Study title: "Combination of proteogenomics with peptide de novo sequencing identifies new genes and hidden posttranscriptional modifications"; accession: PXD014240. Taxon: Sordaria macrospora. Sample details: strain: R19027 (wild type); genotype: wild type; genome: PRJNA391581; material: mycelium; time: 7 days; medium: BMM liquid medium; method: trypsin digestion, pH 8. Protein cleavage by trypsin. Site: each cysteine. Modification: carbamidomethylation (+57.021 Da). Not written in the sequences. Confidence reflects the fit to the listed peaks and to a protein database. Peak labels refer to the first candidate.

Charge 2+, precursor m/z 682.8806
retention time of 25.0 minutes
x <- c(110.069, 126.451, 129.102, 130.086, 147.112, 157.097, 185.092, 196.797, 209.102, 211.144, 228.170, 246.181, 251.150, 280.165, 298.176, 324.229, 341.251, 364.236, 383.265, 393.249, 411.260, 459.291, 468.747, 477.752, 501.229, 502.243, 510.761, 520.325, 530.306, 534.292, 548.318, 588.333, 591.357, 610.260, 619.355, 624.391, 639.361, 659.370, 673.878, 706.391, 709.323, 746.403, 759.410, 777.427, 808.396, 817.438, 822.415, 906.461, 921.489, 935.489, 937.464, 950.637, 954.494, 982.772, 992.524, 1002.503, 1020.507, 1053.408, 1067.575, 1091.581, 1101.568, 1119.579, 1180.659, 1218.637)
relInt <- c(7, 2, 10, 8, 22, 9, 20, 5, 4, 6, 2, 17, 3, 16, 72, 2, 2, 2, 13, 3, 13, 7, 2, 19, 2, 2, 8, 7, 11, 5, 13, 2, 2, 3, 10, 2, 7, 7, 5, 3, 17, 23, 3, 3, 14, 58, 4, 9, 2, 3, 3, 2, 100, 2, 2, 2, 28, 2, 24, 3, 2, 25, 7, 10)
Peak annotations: 147.112 is y(1), 246.181 is y(2), 459.291 is y(4), 588.333 is y(5), 659.370 is y(6), 746.403 is y(7), 817.438 is y(8), 954.494 is y(9), 477.752 is y(9)++, 1067.575 is y(10), 534.292 is y(10)++, 1180.659 is y(11), 639.361 is y(12)++, 185.092 is b(2), 298.176 is b(3), 411.260 is b(4), 548.318 is b(5), 619.355 is b(6), 706.391 is b(7), 777.427 is b(8), 906.461 is b(9), 1020.507 is b(10), 510.761 is b(10)++, 1119.579 is b(11), 1218.637 is b(12), 129.102 is y(1)-H2O, 130.086 is y(1)-NH3, 228.170 is y(2)-H2O, 937.464 is y(9)-NH3, 468.747 is y(9)-H2O++, 280.165 is b(3)-H2O, 393.249 is b(4)-H2O, 530.306 is b(5)-H2O, 759.410 is b(8)-H2O, 1002.503 is b(10)-H2O, 502.243 is b(10)-NH3++, 1101.568 is b(11)-H2O, 157.097 is a(2), 383.265 is a(4), 520.325 is a(5), 591.357 is a(6), 1091.581 is a(11), 673.878 is parent-H2O++, 209.102 is internal-HA, 211.144 is internal-PL, 251.150 is internal-IH, 324.229 is internal-PLI, 364.236 is internal-LIH, 110.069 is Imm-H
Hits:
1) SPLIHASAENVVK (0.99)
Modifications: none; Molecular formula: C60H101N17O19; Precursor mass error: +0.5 ppm; Bond coverage: 12 of 12; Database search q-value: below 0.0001; Taxon: Sordaria macrospora; Order not fixed by the main ion series: none